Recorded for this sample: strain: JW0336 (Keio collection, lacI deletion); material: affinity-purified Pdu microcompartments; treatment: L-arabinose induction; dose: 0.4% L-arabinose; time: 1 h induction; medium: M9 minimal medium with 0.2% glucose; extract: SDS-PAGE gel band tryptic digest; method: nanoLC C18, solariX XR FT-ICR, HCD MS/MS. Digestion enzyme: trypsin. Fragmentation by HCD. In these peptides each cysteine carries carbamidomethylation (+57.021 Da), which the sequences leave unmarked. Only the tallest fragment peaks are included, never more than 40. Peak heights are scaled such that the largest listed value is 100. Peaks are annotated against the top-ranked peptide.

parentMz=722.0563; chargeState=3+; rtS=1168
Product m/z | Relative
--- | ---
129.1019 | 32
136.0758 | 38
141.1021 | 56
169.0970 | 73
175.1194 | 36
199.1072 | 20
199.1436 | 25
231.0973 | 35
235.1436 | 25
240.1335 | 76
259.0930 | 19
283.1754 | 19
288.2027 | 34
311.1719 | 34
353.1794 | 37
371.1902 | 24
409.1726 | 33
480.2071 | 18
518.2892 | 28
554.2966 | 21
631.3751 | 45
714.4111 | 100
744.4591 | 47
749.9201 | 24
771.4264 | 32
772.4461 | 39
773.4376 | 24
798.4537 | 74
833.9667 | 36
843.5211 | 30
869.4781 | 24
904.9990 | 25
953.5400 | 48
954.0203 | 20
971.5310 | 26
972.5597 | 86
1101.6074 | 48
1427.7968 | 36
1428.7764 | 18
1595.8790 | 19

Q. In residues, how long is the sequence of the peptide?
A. Residue count: 20.

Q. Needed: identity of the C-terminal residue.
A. R (arginine).

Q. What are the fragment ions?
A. [(141.10, "int PA-CO"), (169.10, "int PA"), (175.12, "y1"), (199.11, "int PT"), (231.10, "a2"), (240.13, "int PAA"), (259.09, "b2"), (288.20, "y2"), (311.17, "int PAAA"), (409.17, "b4-H2O"), (480.21, "b5-H2O"), (518.29, "y4"), (631.38, "y5"), (714.41, "y12 2+"), (744.46, "y6"), (749.92, "y13 2+"), (798.45, "y14 2+"), (833.97, "y15 2+"), (843.52, "y7"), (869.48, "y16 2+"), (905.00, "y17 2+"), (953.54, "y18 2+"), (972.56, "y8"), (1101.61, "y9"), (1427.80, "y12"), (1595.88, "y14")]

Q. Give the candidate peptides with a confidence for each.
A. EEPAAAPAPTKEEVLLTEIR
Est. probability: 0.99

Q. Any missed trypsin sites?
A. Missed cleavage count: 1; located after K11.

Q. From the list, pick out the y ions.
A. y1, y2, y4, y5, y6, y7, y8, y9, y12, y13, y14, y15, y16, y17 and y18.